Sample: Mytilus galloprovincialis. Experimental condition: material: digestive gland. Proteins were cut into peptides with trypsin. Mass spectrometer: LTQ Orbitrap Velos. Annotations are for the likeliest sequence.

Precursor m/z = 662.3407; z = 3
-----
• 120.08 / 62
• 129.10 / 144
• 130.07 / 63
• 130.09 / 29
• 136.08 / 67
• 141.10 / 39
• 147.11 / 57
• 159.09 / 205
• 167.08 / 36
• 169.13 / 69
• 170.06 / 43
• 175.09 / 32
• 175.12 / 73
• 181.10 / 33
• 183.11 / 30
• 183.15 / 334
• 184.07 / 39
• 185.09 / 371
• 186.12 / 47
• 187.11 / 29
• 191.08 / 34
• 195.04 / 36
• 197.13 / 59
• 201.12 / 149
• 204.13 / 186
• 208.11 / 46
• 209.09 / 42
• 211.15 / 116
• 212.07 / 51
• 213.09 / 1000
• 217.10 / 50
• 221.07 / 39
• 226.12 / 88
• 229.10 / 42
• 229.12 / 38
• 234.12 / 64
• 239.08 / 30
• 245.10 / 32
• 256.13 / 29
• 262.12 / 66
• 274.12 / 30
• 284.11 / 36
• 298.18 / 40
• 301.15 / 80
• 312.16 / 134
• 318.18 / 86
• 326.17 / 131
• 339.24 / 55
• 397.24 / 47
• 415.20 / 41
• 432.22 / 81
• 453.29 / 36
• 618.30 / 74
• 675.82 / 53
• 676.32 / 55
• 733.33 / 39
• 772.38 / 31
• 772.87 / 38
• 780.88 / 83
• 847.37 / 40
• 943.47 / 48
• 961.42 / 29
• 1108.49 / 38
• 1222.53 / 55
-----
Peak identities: y1 +K 147.11, y2 +G 204.13, y3 +N 318.18, y4 +N 432.22, y5 +W 618.30, y6 +D 733.33, y7 +N 847.37, y8 +N 961.42, y9 +F 1108.49, y10 +N 1222.53, y11++ +K 675.82, y13++ +PI 780.88, y16++ +PDI 943.47, b2 +VP 197.13, b3 +D 312.16, y1-H2O 129.10, y1-NH3 130.09, y2-H2O 186.12, y2-NH3 187.11, y3-NH3 301.15, y4-NH3 415.20, y13-NH3++ 772.38, a2 169.13, int PDI 326.17, int PIK 339.24, int PIKN 453.29, imm F 120.08, imm W 159.09, y11++ iso1 676.32
Putative peptide: VPDIPIKNFNNDWNNGK - very high
Molecular formula: C89H133N25O27 | Calculated monoisotopic mass: 1983.9803 Da | Mass error: +10.1 ppm | Neutral mass: 1984.000 Da | Order not fixed by the main ion series: P5-I6